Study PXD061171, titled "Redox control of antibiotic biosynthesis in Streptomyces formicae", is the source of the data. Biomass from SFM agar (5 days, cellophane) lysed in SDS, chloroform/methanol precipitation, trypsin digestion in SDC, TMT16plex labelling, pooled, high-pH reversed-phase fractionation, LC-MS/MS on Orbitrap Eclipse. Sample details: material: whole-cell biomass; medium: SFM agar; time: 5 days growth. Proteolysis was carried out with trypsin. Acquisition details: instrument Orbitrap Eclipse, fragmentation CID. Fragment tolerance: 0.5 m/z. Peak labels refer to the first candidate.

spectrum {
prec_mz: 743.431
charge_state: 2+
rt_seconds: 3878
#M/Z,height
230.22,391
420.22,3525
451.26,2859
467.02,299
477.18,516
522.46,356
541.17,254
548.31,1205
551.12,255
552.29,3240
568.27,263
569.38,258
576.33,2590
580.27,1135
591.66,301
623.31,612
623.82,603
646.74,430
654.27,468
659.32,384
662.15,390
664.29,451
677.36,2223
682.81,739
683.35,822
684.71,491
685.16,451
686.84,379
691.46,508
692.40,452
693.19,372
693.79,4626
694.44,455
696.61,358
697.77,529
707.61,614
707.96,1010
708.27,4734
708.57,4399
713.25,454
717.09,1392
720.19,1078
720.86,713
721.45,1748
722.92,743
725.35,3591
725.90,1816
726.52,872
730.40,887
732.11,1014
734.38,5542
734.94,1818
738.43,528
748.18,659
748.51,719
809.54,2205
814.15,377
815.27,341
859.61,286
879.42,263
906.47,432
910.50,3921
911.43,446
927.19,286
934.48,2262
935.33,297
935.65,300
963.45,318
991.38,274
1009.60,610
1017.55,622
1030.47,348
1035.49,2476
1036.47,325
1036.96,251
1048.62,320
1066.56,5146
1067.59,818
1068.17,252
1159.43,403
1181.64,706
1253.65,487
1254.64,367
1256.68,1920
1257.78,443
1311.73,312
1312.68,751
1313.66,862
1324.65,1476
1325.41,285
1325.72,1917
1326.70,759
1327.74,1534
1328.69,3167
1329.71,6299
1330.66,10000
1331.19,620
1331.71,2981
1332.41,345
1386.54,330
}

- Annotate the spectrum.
  420.22	b1+
451.26	y1+
477.18	b2+
548.31	a3+
552.29	y2+
576.33	b3+
659.32	b4-H2O+
677.36	b4+
721.45	y3-NH3+
730.40	b5-H2O+
734.38	p-H2O++
738.43	y3+
748.51	b5+
809.54	y4+
906.47	a6+
910.50	y5+
911.43	y5+ 13C
934.48	b6+
935.33	b6+ 13C
1009.60	y6+
1017.55	b7-H2O+
1035.49	b7+
1036.47	b7+ 13C
1048.62	y7-H2O+
1066.56	y7+
1067.59	y7+ 13C

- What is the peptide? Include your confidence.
  [TMTpro]-DGVTAWTK[TMTpro] - confident